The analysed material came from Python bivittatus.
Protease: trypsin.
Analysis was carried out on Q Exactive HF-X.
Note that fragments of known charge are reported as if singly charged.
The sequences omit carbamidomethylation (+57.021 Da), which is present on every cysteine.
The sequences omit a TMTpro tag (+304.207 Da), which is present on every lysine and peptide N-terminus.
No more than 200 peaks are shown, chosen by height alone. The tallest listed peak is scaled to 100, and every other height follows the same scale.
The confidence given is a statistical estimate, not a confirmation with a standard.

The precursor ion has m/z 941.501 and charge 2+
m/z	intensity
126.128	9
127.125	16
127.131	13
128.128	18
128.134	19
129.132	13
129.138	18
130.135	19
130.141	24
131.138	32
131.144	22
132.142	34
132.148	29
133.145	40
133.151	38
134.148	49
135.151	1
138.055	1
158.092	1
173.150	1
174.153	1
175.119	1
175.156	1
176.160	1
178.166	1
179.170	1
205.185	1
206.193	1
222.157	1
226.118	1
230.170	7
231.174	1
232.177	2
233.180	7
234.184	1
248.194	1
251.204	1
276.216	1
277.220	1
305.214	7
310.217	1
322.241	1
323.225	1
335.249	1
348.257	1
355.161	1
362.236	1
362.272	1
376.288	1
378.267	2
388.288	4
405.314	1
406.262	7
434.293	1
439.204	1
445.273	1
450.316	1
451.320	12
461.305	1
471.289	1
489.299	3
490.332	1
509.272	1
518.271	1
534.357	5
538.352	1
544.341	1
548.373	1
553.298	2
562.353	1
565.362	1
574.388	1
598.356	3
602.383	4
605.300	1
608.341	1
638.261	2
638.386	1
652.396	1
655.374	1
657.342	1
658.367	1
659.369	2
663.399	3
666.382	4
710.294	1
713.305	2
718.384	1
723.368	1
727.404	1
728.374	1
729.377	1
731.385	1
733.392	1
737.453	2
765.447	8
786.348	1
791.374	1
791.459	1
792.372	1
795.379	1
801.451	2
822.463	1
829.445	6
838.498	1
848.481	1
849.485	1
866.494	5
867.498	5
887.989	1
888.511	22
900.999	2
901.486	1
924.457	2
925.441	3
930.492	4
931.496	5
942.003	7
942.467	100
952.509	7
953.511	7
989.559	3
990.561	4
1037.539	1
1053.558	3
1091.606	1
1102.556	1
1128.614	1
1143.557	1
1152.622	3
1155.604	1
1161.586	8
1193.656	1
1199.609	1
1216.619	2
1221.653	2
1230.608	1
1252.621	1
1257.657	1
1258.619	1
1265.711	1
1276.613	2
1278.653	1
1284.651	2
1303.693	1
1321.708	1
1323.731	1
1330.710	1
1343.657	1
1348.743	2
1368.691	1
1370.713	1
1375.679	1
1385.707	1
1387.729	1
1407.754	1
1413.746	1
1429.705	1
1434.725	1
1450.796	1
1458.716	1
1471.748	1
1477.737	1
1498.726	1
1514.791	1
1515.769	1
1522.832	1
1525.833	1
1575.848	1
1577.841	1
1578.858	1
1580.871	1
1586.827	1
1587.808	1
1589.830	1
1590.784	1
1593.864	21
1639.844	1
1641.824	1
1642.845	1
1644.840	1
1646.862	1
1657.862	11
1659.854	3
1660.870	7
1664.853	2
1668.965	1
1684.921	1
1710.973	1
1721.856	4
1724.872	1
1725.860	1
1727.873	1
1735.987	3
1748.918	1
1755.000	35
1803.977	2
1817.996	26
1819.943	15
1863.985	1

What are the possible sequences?
TM[+15.9949]LYTPQEM[+15.9949]K, high, 99%

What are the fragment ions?
y1 = 451.32; y2 = 598.36; y3 = 727.40; y5 = 952.51; y6 = 1053.56; y7 = 1216.62; b1 = 406.26; b2 = 553.30; b3 = 666.38; b4 = 829.45; b5 = 930.49; b7 = 1155.60; b8 = 1284.65; y1-NH3 = 434.29; y2-CH4SO = 534.36; y3-CH4SO = 663.40; y4-CH4SO = 791.46; y5-CH4SO = 888.51; y6-CH4SO = 989.56; y7-CH4SO = 1152.62; y8-CH4SO = 1265.71; y9-H2O = 1458.72; b2-CH4SO = 489.30; b3-CH4SO = 602.38; b4-CH4SO = 765.45; b5-CH4SO = 866.49; b7-CH4SO = 1091.61; a1 = 378.27; a3 = 638.39; a4 = 801.45; intact tag = 305.21; tag reporter = 126.13; tag reporter = 127.13; tag reporter = 127.13; tag reporter = 128.13; tag reporter = 128.13; tag reporter = 129.13; tag reporter = 129.14; tag reporter = 130.14; tag reporter = 130.14; tag reporter = 131.14; tag reporter = 131.14; tag reporter = 132.14; tag reporter = 132.15; tag reporter = 133.15; tag reporter = 133.15; tag reporter = 134.15; tag reporter = 135.15; b5-CH4SO+i = 867.50; b5+i = 931.50; y5+i = 953.51

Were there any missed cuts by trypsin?
The peptide contains none.

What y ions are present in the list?
y1, y2, y3, y5, y6 and y7.

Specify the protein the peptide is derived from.
RuvB-like helicase (RUVBL1, A0A9F2N9D4), residues 363 to 372.

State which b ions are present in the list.
b1, b2, b3, b4, b5, b7 and b8.